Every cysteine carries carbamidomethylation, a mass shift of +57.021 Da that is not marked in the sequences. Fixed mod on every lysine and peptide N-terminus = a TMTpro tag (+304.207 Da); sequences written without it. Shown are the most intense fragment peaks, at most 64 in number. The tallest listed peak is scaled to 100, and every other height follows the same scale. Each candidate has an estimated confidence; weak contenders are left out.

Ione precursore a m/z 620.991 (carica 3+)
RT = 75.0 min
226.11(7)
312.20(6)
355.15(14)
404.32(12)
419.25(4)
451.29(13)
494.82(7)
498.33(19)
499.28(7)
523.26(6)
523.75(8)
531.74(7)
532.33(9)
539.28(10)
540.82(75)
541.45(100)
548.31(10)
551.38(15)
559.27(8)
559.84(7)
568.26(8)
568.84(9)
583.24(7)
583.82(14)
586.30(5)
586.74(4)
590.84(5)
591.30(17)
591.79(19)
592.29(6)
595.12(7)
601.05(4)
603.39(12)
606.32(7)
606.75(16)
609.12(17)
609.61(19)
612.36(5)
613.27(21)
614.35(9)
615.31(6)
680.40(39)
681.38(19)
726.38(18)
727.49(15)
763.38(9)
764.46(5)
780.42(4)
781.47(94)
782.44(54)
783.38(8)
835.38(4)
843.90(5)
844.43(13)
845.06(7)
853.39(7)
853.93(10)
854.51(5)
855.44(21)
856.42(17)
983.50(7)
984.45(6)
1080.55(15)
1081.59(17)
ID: VFETPQELDWHR
How sure: 99%
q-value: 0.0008
Source protein: Putative cytochrome P450 (KY5_6369c, A0A291QIN3)
Position in protein: 322-333
Organism: Streptomyces formicae
Precursor neutral mass: 1859.951 Da
Termini: one end was not made by the enzyme
Order not shown by the fragments: none
Fragment matches: {"y2": 312.20, "b1": 404.32, "y6-H2O 2+": 419.25, "b6-H2O 2+": 494.82, "y3": 498.33, "y3 iso1": 499.28, "y8-H2O 2+": 531.74, "y8 2+": 540.82, "b2": 551.38, "b7-H2O 2+": 559.27, "b7 2+": 568.26, "y9 2+": 591.30, "y4": 613.27, "y4 iso1": 614.35, "b3": 680.40, "b3 iso1": 681.38, "y5": 726.38, "b4-H2O": 763.38, "b4-H2O iso1": 764.46, "b4": 781.47, "b4 iso1": 782.44, "b11 2+": 844.43, "y6": 855.44, "y7": 983.50, "y8": 1080.55}

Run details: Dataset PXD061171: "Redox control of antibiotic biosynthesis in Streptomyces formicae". Taxon: Streptomyces formicae. Experimental condition: material: whole-cell biomass; medium: SFM agar; time: 5 days growth. Enzyme: trypsin. Run on Orbitrap Eclipse, fragmented with CID. Fragment tolerance: 0.5 m/z.